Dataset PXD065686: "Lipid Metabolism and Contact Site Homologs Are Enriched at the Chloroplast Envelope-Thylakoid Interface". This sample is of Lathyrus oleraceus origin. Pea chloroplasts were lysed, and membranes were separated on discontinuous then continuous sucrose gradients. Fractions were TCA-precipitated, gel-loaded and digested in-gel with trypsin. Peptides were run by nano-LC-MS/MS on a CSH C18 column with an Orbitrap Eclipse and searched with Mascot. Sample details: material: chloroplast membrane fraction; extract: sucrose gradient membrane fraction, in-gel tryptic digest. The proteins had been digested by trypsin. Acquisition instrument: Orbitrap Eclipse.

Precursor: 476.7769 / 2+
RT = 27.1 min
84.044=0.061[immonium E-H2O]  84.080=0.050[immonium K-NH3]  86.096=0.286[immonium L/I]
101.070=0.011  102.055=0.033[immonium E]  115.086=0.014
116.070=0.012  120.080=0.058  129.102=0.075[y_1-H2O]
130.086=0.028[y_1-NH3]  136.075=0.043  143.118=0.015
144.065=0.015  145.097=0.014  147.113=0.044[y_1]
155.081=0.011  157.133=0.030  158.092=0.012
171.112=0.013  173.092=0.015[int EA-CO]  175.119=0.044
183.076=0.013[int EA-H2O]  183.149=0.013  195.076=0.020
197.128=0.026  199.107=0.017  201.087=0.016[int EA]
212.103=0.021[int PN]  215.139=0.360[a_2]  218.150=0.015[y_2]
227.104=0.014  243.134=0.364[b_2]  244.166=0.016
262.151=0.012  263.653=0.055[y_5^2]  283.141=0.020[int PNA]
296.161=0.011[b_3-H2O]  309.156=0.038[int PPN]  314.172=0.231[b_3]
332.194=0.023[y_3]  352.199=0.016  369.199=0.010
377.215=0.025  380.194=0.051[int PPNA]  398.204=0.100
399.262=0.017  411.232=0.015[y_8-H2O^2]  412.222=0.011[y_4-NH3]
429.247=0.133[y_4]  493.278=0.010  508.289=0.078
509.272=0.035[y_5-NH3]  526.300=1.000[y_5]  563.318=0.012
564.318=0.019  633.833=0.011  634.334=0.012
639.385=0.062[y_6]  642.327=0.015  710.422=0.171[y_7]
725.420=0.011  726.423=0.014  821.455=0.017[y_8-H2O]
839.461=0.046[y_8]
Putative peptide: LEALPPNAK
How sure: 99%
PTMs: none | Elemental formula: C43H73N11O13 | Calculated mass: 951.5389 Da | Error: +0.3 ppm | Explained intensity: 81% | Bonds covered: 8 of 8 | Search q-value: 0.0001 | Protein match: NAD(P)H-quinone oxidoreductase subunit N, chloroplastic (KIW84_054178, A0A9D4WTQ9) | Location: 175-183 | Protein's organism: Pisum sativum | Measured neutral mass: 951.539 Da | Order not fixed by the main ion series: none